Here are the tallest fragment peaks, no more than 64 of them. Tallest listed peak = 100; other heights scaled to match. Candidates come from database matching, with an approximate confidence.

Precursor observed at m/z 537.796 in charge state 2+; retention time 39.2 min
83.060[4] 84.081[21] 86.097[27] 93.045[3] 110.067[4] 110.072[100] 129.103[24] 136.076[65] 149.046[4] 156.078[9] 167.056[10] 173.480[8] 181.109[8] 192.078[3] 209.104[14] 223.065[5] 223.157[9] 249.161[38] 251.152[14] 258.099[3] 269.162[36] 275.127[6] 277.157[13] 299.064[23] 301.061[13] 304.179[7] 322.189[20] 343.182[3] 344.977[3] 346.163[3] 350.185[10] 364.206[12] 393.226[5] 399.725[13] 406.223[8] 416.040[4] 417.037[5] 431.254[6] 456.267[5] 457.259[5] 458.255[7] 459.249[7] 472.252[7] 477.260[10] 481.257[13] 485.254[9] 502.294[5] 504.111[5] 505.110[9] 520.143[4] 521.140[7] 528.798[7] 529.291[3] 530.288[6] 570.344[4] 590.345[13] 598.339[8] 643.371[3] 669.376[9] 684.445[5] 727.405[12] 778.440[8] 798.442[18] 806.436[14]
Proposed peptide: YLAHLAHHL
Confidence: 0.99
Mods: none
Matched intensity: 68%
Backbone bonds with an ion: 8 of 8
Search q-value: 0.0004
Protein match: Nucleolar protein 6 (NOL6, Q9H6R4)
Taxon: Homo sapiens
What each peak is: 86.097 (imm L/I), 110.072 (imm H), 136.076 (imm Y), 181.109 (int AH-CO), 209.104 (int AH), 249.161 (a(2)), 251.152 (y(2)-H2O), 269.162 (y(2)), 275.127 (int HH), 277.157 (b(2)), 322.189 (int LAH), 346.163 (int AHH), 364.206 (y(6)++), 393.226 (int AHLA), 399.725 (y(7)++), 406.223 (y(3)), 456.267 (y(8)++), 457.259 (a(4)), 459.249 (y(4)-H2O), 472.252 (b(8)++), 477.260 (y(4)), 485.254 (b(4)), 528.798 (parent-H2O++), 529.291 (parent-NH3++), 570.344 (a(5)), 590.345 (y(5)), 598.339 (b(5)), 669.376 (b(6)), 727.405 (y(6)), 778.440 (a(7)), 798.442 (y(7)), 806.436 (b(7))

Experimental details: The material is from Homo sapiens. Sample details: run type: fraction series; strain: SK-N-MC expressing HLA-A*02:01; material: cells; health: Ewing sarcoma; treatment: interferon gamma; dose: 100 IU/mL; time: 24 h; extract: HLA class I peptides (bb7.2 immunoprecipitation); fraction: 8. Undigested sample; no protease applied. Setup: Orbitrap Fusion, HCD.